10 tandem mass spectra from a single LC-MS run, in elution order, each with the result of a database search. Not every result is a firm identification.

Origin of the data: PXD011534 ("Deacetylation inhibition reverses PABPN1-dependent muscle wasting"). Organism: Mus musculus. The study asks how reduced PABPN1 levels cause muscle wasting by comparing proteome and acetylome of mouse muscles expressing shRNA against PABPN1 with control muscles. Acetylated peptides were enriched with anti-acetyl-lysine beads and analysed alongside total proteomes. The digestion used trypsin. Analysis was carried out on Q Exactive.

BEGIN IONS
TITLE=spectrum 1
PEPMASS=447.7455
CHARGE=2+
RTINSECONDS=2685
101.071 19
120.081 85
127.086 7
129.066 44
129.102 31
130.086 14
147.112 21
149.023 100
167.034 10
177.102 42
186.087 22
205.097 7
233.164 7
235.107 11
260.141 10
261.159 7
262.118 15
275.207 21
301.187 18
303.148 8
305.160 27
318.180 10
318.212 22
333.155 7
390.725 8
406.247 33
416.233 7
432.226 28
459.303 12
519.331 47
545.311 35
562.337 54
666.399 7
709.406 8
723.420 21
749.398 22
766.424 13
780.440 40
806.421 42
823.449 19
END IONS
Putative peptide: AGGFLMK(carb)K - 85%
Chemical formula: C40H67N11O10S
Precursor error: -3.2 ppm
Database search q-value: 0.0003
From protein: Phosphoglycerate kinase 1 (Pgk1, P09411)
Protein positions: 185-192
Measured neutral mass: 893.476 Da
Identified fragments: 101.071 [a2] | 120.081 [F immonium] | 129.066 [b2] | 129.102 [y1-H2O] | 130.086 [y1-NH3] | 147.112 [y1] | 177.102 [internal-GF-CO] | 186.087 [b3] | 205.097 [internal-GF] | 233.164 [internal-FL-CO] | 261.159 [internal-FL] | 262.118 [internal-GGF] | 301.187 [y2-NH3] | 303.148 [internal-MK(carb)] | 305.160 [a4] | 318.180 [internal-GFL] | 318.212 [y2] | 333.155 [b4] | 416.233 [internal-LMK(carb)] | 432.226 [y3-NH3] | 545.311 [y4-NH3] | 562.337 [y4] | 709.406 [y5] | 749.398 [y6-NH3] | 766.424 [y6] | 806.421 [y7-NH3] | 823.449 [y7]

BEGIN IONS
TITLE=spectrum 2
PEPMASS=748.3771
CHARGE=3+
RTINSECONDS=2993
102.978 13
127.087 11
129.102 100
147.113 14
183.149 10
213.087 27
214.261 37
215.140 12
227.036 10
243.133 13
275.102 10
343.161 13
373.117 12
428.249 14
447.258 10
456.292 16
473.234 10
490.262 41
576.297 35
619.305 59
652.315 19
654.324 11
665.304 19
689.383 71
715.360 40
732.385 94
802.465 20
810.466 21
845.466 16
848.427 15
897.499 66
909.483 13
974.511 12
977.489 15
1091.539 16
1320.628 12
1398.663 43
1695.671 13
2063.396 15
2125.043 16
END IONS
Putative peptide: LKGEPLTASPDC(cam)EIIEDGK(carb)K - 40%
Measured neutral mass: 2242.109 Da
Identified fragments: 129.102 [y1-H2O] | 147.113 [y1] | 213.087 [internal-PD] | 215.140 [internal-LT] | 243.133 [internal-EI] | 373.117 [internal-PDC(cam)] | 428.249 [b4] | 473.234 [y4-NH3] | 490.262 [y4] | 619.305 [y5] | 665.304 [y11-NH3(2+)] | 715.360 [y6-NH3] | 732.385 [y6] | 810.466 [b8] | 845.466 [y7] | 897.499 [b9] | 974.511 [y8] | 1398.663 [b13]

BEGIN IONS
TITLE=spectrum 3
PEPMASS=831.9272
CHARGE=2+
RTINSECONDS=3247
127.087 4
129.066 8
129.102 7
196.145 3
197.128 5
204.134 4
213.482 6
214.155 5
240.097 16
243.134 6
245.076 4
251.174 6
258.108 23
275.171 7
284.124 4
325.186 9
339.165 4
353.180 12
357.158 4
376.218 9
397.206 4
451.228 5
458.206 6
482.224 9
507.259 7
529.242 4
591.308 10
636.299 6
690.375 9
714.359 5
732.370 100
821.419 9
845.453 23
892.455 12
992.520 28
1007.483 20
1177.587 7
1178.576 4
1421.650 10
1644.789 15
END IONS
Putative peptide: EQIEK(ac)FIPQMTAGK via the M+1 peak - 99%
Chemical formula: C74H120N18O23S
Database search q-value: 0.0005
From protein: Long-chain specific acyl-CoA dehydrogenase, mitochondrial (Acadl, P51174)
Protein positions: 152-165
Measured neutral mass: 1661.840 Da (M+1 peak)
Identified fragments: 129.066 [internal-AG] | 129.102 [y1-H2O] | 204.134 [y2] | 240.097 [b2-H2O] | 243.134 [internal-IE] | 258.108 [b2] | 275.171 [y3] | 353.180 [b3-H2O] | 357.158 [internal-PQM] | 376.218 [y4] | 458.206 [internal-PQMT] | 482.224 [b4-H2O] | 507.259 [y5] | 529.242 [internal-PQMTA] | 714.359 [y7-H2O] | 732.370 [y7] | 845.453 [y8] | 992.520 [y9]

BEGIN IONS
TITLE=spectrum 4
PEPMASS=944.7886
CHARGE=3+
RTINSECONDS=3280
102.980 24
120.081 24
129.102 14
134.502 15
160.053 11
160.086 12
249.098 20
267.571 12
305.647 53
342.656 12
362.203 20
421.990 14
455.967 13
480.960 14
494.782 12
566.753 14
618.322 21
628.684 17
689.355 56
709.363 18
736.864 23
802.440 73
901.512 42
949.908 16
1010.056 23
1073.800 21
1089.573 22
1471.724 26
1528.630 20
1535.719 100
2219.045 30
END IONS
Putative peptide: QHPDTIK(ac)FTSVPDSM(ox)GMVLAQQNTK via the M+1 peak - 40%; or Q(deam)HPDTIK(ac)FTSVPDSM(ox)GMVLAQQNTK - 40%; or QHPDTIK(ac)FTSVP(ox)DSMGMVLAQQNTK via the M+1 peak - 10%
Measured neutral mass: 2831.344 Da (M+1 peak)
Identified fragments (best match): 120.081 [F immonium] | 129.102 [y1-H2O] | 249.098 [b2-NH3] | 362.203 [y3] | 618.322 [y5] | 689.355 [y6] | 802.440 [y7] | 901.512 [y8] | 1089.573 [y10] | 1471.724 [y14-CH4SO] | 1535.719 [y14]

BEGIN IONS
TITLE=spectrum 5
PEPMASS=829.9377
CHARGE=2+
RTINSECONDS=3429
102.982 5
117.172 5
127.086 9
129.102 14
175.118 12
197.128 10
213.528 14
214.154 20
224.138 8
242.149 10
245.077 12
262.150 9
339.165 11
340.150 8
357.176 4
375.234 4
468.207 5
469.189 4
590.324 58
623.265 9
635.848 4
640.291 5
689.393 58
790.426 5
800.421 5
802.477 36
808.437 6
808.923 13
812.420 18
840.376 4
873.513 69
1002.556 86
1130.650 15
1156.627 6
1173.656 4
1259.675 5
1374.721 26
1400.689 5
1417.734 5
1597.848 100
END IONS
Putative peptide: QLDEK(ac)EALVSQLSR via the M+1 peak - 99%
Chemical formula: C70H120N20O26
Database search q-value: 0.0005
From protein: Myosin-2 (Myh2, G3UW82)
Protein positions: 1297-1310
Measured neutral mass: 1657.861 Da (M+1 peak)
Identified fragments: 175.118 [y1] | 214.154 [a2] | 224.138 [b2-H2O] | 242.149 [b2] | 245.077 [internal-DE] | 262.150 [y2] | 339.165 [b3-H2O] | 340.150 [b3-NH3] | 357.176 [b3] | 375.234 [y3] | 468.207 [b4-H2O] | 469.189 [b4-NH3] | 590.324 [y5] | 689.393 [y6] | 802.477 [y7] | 873.513 [y8] | 1002.556 [y9]

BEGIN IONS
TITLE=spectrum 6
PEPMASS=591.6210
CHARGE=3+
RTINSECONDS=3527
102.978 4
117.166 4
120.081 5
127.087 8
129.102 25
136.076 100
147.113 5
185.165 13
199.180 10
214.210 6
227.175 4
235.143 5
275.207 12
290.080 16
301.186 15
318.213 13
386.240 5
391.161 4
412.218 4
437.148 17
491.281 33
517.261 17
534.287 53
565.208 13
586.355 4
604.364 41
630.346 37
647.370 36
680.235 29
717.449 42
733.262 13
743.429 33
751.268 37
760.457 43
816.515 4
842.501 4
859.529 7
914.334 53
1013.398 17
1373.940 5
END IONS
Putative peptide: C(cam)EFQDAYVLLSEK(carb)K - 90%
Chemical formula: C78H121N19O26S
Precursor error: -2.2 ppm
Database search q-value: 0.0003
From protein: 60 kDa heat shock protein, mitochondrial (Hspd1, P63038)
Protein positions: 237-250
Measured neutral mass: 1771.841 Da
Identified fragments: 120.081 [F immonium] | 129.102 [y1-H2O] | 136.076 [Y immonium] | 147.113 [y1] | 199.180 [internal-LL-CO] | 227.175 [internal-LL] | 290.080 [b2] | 301.186 [y2-NH3] | 318.213 [y2] | 391.161 [internal-FQD] | 437.148 [b3] | 517.261 [y4-NH3] | 534.287 [y4] | 565.208 [b4] | 630.346 [y5-NH3] | 647.370 [y5] | 680.235 [b5] | 733.262 [b6-H2O] | 743.429 [y6-NH3] | 751.268 [b6] | 760.457 [y6] | 842.501 [y7-NH3] | 859.529 [y7] | 914.334 [b7] | 1013.398 [b8]

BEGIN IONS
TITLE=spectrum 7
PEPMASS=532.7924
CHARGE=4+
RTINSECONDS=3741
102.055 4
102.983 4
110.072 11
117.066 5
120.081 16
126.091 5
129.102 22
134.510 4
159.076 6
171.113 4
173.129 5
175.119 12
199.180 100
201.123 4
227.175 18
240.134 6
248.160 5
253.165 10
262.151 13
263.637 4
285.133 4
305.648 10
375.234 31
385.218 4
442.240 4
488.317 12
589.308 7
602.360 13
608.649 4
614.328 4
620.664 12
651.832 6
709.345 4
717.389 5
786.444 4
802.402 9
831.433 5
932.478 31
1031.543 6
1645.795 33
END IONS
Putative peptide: LIGTEKFHK(ac)VTNDNLLSR via the M+1 peak - 55%; or LIGTEK(ac)FHKVTNDNLLSR via the M+1 peak - 45%
Same sequence; the site is what is uncertain.
From protein: Titin (Ttn, A2ASS6)
Protein positions: 18546-18563
Measured neutral mass: 2127.140 Da (M+1 peak)
Identified fragments (best match): 102.055 [E immonium] | 110.072 [H immonium] | 120.081 [F immonium] | 126.091 [K(ac)-NH3 immonium] | 159.076 [internal-GT] | 171.113 [internal-IG] | 173.129 [internal-VT-CO] | 175.119 [y1] | 199.180 [a2] | 201.123 [internal-VT] | 227.175 [b2] | 262.151 [y2] | 285.133 [internal-FH] | 375.234 [y3] | 488.317 [y4] | 602.360 [y5] | 717.389 [y6] | 831.433 [y7] | 932.478 [y8] | 1031.543 [y9]

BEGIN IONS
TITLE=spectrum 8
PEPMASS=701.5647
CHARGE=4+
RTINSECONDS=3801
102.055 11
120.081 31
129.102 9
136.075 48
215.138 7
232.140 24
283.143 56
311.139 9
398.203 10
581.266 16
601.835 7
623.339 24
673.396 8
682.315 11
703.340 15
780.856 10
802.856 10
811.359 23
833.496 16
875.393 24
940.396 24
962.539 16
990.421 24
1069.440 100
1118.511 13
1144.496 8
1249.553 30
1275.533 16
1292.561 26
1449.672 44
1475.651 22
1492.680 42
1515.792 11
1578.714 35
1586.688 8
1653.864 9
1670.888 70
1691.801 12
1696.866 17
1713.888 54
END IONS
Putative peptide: ASGEHVTEEEIESLMK(ac)DGDKNNDGR via the M+1 peak - 90%
Chemical formula: C112H180N34O48S
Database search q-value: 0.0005
From protein: Troponin C, skeletal muscle (Tnnc2, P20801)
Protein positions: 122-146
Measured neutral mass: 2802.230 Da (M+1 peak)
Identified fragments: 102.055 [E immonium] | 232.140 [y2] | 581.266 [b6] | 682.315 [b7] | 703.340 [y6] | 811.359 [b8] | 875.393 [y8] | 940.396 [b9] | 990.421 [y9] | 1069.440 [b10]

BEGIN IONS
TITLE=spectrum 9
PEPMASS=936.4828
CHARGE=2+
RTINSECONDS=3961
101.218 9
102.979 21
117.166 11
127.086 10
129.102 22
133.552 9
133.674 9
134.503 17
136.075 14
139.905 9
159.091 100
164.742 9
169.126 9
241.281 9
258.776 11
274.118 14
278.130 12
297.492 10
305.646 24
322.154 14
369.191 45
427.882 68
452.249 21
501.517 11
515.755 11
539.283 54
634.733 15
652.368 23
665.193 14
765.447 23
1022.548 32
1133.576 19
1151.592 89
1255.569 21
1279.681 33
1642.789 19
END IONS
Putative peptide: ISWYK(ac)EEQLLSTGFK via the M+1 peak - 90%
Chemical formula: C88H131N19O26
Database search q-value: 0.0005
From protein: Titin (Ttn, A2ASS6)
Protein positions: 3276-3290
Measured neutral mass: 1870.951 Da (M+1 peak)
Identified fragments: 129.102 [y1-H2O] | 136.075 [Y immonium] | 159.091 [W immonium] | 274.118 [internal-SW] | 369.191 [b3-H2O] | 452.249 [y4] | 539.283 [y5] | 652.368 [y6] | 765.447 [y7] | 1022.548 [y9] | 1133.576 [y10-H2O] | 1151.592 [y10]

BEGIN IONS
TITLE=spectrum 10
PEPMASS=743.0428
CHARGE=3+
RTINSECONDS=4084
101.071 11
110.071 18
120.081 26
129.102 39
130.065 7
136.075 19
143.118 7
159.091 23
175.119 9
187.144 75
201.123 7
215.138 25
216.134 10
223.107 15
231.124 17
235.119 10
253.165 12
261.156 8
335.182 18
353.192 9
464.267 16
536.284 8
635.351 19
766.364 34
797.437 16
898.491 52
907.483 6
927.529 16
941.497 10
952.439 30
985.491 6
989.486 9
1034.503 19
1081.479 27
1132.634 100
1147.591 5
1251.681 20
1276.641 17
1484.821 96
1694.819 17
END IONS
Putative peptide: TIFK(ac)DFYELEPHKFQNK via the M+1 peak - 80%
Measured neutral mass: 2226.107 Da (M+1 peak)
Identified fragments: 101.071 [Q immonium] | 110.071 [H immonium] | 120.081 [F immonium] | 129.102 [y1-H2O] | 136.075 [Y immonium] | 143.118 [K(ac) immonium] | 187.144 [a2] | 215.138 [b2] | 261.156 [y2] | 536.284 [y4] | 898.491 [y7] | 1694.819 [y13]